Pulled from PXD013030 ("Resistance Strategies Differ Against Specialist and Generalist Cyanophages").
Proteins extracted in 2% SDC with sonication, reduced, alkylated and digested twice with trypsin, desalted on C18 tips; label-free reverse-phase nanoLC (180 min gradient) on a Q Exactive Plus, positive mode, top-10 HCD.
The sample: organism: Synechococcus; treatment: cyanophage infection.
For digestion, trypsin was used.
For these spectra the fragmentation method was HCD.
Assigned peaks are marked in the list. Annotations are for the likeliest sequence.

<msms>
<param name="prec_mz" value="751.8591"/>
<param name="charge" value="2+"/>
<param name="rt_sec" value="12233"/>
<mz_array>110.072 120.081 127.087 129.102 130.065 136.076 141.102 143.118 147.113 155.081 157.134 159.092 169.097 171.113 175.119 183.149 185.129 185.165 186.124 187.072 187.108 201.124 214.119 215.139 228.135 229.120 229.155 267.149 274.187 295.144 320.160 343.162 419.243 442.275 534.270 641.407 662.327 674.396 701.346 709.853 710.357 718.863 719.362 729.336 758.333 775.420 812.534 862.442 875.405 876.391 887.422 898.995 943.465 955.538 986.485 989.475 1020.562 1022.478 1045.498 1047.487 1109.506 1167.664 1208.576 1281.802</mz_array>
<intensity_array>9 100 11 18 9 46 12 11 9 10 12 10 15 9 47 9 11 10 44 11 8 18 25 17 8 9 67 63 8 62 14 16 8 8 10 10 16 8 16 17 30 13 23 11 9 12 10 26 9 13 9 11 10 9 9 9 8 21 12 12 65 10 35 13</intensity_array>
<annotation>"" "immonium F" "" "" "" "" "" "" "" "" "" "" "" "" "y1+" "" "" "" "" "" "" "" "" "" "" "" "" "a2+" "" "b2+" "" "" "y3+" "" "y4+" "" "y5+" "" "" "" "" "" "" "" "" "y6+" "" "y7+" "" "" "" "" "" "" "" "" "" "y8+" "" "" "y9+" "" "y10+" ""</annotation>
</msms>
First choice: FFVSC(+57.02)SLQDMLR [low, 50%]; alternatively FFVSC(+57.02)SLQDMIR [low, 50%]
I/L variants: identical fragment masses.
Neutral mass: 1501.704 Da